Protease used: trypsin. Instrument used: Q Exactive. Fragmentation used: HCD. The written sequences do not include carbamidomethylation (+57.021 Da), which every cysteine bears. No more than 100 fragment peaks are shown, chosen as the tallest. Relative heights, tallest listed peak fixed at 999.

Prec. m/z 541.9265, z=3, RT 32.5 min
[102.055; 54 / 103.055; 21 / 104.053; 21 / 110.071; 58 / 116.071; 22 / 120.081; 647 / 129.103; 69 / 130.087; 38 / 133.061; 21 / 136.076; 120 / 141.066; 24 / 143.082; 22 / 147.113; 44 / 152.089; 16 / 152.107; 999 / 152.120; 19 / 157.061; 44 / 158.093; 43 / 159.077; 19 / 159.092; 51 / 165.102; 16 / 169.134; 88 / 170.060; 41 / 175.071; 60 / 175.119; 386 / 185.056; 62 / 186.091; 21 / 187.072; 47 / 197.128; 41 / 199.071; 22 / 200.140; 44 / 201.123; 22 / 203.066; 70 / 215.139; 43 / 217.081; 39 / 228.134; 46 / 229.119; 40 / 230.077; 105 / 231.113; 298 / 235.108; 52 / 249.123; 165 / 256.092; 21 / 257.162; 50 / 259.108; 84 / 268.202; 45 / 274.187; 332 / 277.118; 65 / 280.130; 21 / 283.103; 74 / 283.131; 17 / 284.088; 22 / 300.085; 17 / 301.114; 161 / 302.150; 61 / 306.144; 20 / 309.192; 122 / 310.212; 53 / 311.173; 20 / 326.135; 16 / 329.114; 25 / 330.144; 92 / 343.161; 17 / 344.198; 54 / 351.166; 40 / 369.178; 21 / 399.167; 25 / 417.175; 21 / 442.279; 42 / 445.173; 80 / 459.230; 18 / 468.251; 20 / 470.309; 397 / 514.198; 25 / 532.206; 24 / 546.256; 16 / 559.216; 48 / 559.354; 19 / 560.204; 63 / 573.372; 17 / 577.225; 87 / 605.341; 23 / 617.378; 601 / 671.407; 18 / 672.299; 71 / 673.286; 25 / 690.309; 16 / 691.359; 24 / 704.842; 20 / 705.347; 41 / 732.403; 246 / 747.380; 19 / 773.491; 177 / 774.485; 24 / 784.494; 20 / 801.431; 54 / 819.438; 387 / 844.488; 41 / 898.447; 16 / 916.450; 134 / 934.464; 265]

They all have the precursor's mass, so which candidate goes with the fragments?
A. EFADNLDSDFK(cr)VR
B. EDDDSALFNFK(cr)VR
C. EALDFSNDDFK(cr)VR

Answer: A, EFADNLDSDFK(cr)VR. How many b and y ions does each candidate match? 11 for A, 5 for B and 6 for C.

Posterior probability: 99%
Matched peaks: 102.055 a1, 120.081 immonium F, 158.093 y1-NH3, 159.077 AD-CO internal, 175.071 DS-CO internal, 175.119 y1, 185.056 DS-H2O internal, 187.072 AD internal, 200.140 NL-CO internal, 201.123 LD-CO internal, 203.066 DS internal, 228.134 NL internal, 229.119 LD internal, 230.077 DN internal, 249.123 a2, 257.162 y2-NH3, 259.108 b2-H2O, 274.187 y2, 277.118 b2, 301.114 ADN internal, 309.192 y4++, 330.144 b3-H2O, 343.161 DNL internal, 344.198 FK(cr) internal, 445.173 b4-H2O, 470.309 y3, 546.256 SDFK(cr) internal, 559.216 b5-H2O, 560.204 b5-NH3, 577.225 b5, 617.378 y4, 672.299 b6-H2O, 673.286 b6-NH3, 690.309 b6, 732.403 y5, 801.431 y6-H2O, 819.438 y6, 916.450 y7-H2O, 934.464 y7